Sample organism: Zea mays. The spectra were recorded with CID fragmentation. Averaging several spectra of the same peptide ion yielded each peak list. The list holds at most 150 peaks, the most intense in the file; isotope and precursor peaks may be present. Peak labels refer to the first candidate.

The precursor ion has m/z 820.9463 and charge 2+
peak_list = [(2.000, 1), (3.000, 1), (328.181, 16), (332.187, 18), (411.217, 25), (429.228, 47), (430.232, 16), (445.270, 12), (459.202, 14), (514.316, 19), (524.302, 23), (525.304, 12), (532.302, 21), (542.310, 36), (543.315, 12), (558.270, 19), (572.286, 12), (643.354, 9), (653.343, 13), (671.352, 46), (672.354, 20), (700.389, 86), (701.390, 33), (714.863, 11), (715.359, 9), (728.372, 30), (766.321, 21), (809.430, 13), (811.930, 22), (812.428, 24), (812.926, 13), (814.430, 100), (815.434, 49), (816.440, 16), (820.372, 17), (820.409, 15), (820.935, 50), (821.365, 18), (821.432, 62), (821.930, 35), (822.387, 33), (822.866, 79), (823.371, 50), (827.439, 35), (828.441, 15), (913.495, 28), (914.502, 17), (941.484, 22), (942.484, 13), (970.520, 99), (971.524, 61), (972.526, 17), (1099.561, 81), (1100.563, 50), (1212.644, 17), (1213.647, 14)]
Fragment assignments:
| m/z | ion |
|---|---|
| 328.181 | b3 |
| 332.187 | y3 |
| 411.217 | b4-H2O |
| 429.228 | b4 |
| 430.232 | b4 isotope |
| 445.270 | y4 |
| 459.202 | internal DTLE |
| 514.316 | a5 |
| 524.302 | b5-H2O |
| 525.304 | b5-H2O isotope |
| 532.302 | y5 |
| 542.310 | b5 |
| 543.315 | b5 isotope |
| 643.354 | a6 |
| 653.343 | b6-H2O |
| 671.352 | b6 |
| 672.354 | b6 isotope |
| 700.389 | y7 |
| 701.390 | y7 isotope |
| 714.863 | y14(2+) |
| 715.359 | y14(2+) isotope |
| 728.372 | b7 |
| 809.430 | b8-H2O |
| 811.930 | p-H2O(2+) |
| 812.428 | p-H2O(2+) isotope |
| 812.926 | p-H2O(2+) 2nd isotope |
| 814.430 | y8 |
| 815.434 | y8 isotope |
| 816.440 | y8 2nd isotope |
| 820.935 | p(2+) |
| 821.432 | p(2+) isotope |
| 821.930 | p(2+) 2nd isotope |
| 827.439 | b8 |
| 828.441 | b8 isotope |
| 913.495 | y9 |
| 914.502 | y9 isotope |
| 941.484 | b9 |
| 942.484 | b9 isotope |
| 970.520 | y10 |
| 971.524 | y10 isotope |
| 972.526 | y10 2nd isotope |
| 1099.561 | y11 |
| 1100.563 | y11 isotope |
| 1212.644 | y12 |
| 1213.647 | y12 isotope |
Suggested sequence: IVDTLEGVNPASLANK
Confidence: 99%
Share of listed intensity explained: 84%